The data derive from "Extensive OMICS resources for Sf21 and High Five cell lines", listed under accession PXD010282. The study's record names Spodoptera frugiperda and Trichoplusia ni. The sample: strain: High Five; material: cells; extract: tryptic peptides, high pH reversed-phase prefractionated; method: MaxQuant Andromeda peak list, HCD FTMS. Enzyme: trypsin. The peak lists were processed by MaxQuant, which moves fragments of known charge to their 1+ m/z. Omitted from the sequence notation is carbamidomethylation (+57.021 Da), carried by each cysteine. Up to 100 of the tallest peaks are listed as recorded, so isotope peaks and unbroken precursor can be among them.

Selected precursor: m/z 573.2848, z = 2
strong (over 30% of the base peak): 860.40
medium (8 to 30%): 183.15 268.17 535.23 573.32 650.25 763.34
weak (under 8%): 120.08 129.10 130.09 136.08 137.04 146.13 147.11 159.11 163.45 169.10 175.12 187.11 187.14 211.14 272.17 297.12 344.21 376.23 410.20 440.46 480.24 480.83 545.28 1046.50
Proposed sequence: VSVPIDMNDR
How sure: very strong
Also possible: none
Monoisotopic mass: 1144.5547 Da
Share of listed intensity explained: 73%
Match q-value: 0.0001
Source protein: T-complex protein 1 subunit gamma (LOC113503333, A0A7E5WJN2)
Species: Trichoplusia ni
Observed mass: 1144.555 Da
Peak annotations: y7 860.40 | y5 650.25 | internal-PI-CO 183.15 | y6 763.34 | y4 535.23 | b3-H2O 268.17 | y1 175.12 | b2 187.11 | internal-PI 211.14 | b2-H2O 169.10 | y9 1046.50 | y8++ 480.24 | a2 159.11